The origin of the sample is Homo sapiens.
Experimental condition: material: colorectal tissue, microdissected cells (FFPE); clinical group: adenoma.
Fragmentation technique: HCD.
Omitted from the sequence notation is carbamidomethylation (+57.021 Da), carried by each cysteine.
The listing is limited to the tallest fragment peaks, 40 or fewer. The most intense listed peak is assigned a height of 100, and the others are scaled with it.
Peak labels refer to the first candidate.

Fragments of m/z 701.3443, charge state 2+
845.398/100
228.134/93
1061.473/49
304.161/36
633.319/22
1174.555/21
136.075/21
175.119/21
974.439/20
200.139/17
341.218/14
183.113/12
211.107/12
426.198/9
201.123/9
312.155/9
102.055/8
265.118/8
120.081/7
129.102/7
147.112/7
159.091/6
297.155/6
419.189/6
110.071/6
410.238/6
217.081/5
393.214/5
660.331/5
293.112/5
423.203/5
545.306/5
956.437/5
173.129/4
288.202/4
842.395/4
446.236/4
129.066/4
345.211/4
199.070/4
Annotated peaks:
- y1, 175.119
- y2, 304.161
- y3, 419.189
- y5, 633.319
- y7, 845.398
- y7++, 423.203
- y8, 974.439
- y9, 1061.473
- y10, 1174.555
- b2, 228.134
- b3, 341.218
- y8-H2O, 956.437
- b2-NH3, 211.107
- b4-H2O, 410.238
- a2, 200.139
- int. LS-CO, 173.129
- int. LS-H2O, 183.113
- int. SE-H2O, 199.070
- int. LS, 201.123
- int. SE, 217.081
- imm E, 102.055
Plausible peptides: {"INLSEPDTIDER": "high, 99%"}
Mods: none; Theoretical neutral mass: 1400.6783 Da; Error: -3.1 ppm; Intensity explained: 79%; Protein: Plastin-1 (PLS1, Q14651); Protein positions: 169-180; Measured neutral mass: 1400.674 Da